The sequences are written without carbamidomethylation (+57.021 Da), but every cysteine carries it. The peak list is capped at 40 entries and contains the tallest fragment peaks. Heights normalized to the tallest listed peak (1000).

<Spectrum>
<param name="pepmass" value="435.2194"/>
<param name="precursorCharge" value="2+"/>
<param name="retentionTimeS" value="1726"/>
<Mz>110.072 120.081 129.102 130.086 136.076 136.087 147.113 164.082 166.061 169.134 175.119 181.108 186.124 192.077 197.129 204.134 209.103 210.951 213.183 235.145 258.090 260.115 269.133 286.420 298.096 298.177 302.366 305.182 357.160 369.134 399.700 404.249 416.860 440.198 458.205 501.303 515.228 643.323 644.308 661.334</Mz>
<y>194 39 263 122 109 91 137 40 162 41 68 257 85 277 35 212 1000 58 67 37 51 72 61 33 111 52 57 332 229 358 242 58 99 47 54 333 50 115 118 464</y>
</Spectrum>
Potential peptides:
  AHCPVTGK (near certain, 99%)
PTMs: only the fixed ones | Formula: C36H60N12O11S | Monoisotopic mass: 868.4225 Da | Share of listed intensity explained: 78% | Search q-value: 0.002 | Protein match: Protein MSS51, mitochondrial (MSS51, P32335) | Organism: Saccharomyces cerevisiae | Observed mass: 868.424 Da
Marked peaks: 209.103 = b2 | 661.334 = y6 | 369.134 = b3 | 501.303 = y5 | 305.182 = y3 | 129.102 = y1-H2O | 181.108 = a2 | 399.700 = y7²⁺ | 357.160 = internal CPV | 204.134 = y2 | 110.072 = imm(H) | 147.113 = y1 | 130.086 = y1-NH3 | 644.308 = y6-NH3 | 643.323 = y6-H2O | 298.096 = internal HC | 186.124 = y2-H2O | 404.249 = y4 | 458.205 = internal CPVT | 298.177 = internal PVT | 258.090 = internal CP | 169.134 = internal PV-CO | 197.129 = internal PV

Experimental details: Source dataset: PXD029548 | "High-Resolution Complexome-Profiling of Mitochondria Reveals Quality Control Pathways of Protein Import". Material from Saccharomyces cerevisiae was analysed. Mitochondria (1 mg) isolated by differential centrifugation, solubilised in 1% digitonin, separated by blue native gradient PAGE, cryo-sliced (300 µm); slices digested and analysed by LC-MS/MS on an Orbitrap Exploris 480. Experimental condition: material: isolated mitochondria; extract: digitonin-solubilised protein complexes, blue native gel slice; fraction: gel slice 113. The protease used was trypsin. Measured on Orbitrap Exploris 480.